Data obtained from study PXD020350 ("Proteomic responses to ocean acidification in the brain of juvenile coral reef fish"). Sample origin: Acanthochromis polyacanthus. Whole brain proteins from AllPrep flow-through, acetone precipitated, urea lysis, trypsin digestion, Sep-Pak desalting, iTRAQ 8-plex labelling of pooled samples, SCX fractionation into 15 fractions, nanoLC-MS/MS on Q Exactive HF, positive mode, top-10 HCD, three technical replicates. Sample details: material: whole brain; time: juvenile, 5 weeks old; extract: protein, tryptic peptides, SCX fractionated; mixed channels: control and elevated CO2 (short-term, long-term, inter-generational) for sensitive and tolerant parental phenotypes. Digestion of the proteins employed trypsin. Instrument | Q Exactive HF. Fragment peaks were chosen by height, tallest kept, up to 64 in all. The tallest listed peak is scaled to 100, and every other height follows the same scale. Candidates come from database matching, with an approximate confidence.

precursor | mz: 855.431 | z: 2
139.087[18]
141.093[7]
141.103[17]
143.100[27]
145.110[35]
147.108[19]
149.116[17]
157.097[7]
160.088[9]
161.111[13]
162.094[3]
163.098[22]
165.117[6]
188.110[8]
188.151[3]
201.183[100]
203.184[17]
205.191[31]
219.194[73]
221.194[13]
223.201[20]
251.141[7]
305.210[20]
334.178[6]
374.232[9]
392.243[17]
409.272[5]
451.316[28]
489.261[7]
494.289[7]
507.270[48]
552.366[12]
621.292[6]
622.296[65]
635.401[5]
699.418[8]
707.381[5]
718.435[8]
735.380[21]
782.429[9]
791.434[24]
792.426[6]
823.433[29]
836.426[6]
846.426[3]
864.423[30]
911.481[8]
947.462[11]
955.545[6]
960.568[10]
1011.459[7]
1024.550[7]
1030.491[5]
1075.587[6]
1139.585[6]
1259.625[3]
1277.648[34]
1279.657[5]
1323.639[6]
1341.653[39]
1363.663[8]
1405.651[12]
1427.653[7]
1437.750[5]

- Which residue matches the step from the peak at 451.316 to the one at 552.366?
  gap=101.050; residue=threonine (T); residue mass=101.048

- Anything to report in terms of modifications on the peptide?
  Yes. Modification entry: an iTRAQ 8-plex tag on the N-terminus, oxidation on M6, oxidation on M7 and an iTRAQ 8-plex tag on K9.

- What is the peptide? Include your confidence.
  [iTRAQ8plex]-SDDIEM[Oxidation]M[Oxidation]TK[iTRAQ8plex]
How sure: confident, 99%

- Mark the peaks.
  451.32 is y1, 552.37 is y2, 846.43 is y4, 392.24 is b1, 507.27 is b2, 622.30 is b3, 735.38 is b4, 864.42 is b5, 1011.46 is b6, 635.40 is y3-CH4SO, 911.48 is y5-CH4SO, 1139.59 is y7-CH4SO, 489.26 is b2-H2O, 947.46 is b6-CH4SO, 707.38 is a4, 836.43 is a5, 823.43 is parent-CH4SO 2+, 305.21 is intact tag

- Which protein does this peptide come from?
  Amino acid transporter (A0A3Q1FP04), residues 511 to 519 (shared; other genes: 1).

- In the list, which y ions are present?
  y1, y2 and y4.

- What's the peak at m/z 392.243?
  m/z 392.243 represents b1, namely the first residue (S), charge 1+.